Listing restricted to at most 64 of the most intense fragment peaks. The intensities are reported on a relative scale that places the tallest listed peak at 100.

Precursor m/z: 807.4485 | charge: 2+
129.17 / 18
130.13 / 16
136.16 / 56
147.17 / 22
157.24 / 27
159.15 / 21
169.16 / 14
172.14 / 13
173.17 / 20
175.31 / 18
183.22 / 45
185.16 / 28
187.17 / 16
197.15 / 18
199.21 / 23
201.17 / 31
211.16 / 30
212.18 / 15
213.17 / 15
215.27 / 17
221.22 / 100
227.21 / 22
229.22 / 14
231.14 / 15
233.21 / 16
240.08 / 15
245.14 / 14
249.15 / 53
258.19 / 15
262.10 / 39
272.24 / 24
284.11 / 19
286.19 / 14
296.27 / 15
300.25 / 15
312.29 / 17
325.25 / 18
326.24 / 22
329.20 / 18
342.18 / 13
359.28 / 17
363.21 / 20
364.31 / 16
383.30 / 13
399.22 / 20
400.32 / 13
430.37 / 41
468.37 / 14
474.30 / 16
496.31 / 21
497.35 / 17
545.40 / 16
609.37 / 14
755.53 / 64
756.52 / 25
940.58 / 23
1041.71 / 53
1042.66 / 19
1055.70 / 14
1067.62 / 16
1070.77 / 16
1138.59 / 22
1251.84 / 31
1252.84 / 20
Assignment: TFNPITGQPLDGLIK - 0.99
Calculated monoisotopic mass: 1612.8825 Da | Precursor error: -0.0 ppm | Share of listed intensity explained: 35% | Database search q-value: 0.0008 | Source protein: ER membrane protein complex subunit 1 (LOC552077, A0A7M7LMY1) | Residues: 568-582 | Species: Apis mellifera | Measured neutral mass: 1612.882 Da | Stretches of unproven order: T1-F2, P4-I5, G7-Q8, P9-L10, G12-I14
What each peak is:
129.17 → y1-H2O
147.17 → y1
221.22 → a2
231.14 → b2-H2O
249.15 → b2
363.21 → b3
430.37 → y4
545.40 → y5
755.53 → y7
756.52 → y7 isotope
940.58 → y9
1041.71 → y10
1042.66 → y10 isotope
1251.84 → y12
1252.84 → y12 isotope

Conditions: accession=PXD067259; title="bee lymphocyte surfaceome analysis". Biological source: Apis mellifera. Experimental condition: material: hemocytes; extract: cell-surface tryptic shaving peptides. Protease: trypsin. Spectra were acquired by HCD fragmentation; the instrument was Orbitrap Exploris 240. Fragment masses are of low resolution, good to about 0.5 m/z.